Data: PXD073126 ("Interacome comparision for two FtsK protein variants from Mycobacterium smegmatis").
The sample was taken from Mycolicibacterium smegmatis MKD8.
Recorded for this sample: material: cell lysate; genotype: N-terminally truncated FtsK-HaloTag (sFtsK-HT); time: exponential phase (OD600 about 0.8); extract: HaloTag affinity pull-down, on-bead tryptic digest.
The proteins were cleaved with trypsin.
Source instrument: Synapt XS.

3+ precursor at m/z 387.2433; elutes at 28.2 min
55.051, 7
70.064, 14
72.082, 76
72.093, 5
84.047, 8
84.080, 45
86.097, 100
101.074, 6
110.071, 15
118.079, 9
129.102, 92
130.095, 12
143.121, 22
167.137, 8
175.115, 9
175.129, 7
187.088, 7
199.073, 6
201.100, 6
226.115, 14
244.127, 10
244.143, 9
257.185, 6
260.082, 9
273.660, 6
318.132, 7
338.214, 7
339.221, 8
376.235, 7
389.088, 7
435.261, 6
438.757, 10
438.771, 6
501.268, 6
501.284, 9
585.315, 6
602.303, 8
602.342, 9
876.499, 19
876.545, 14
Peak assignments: y8 at 876.499, y8 2+ at 438.757, y1-H2O at 129.102, int(VSG) at 244.127, imm V at 72.082, imm K-NH3 at 84.080, imm L/I at 86.097
Possible identities:
#1 IAVSGDKLTKK: about even, 60%
Observed mass: 1158.708 Da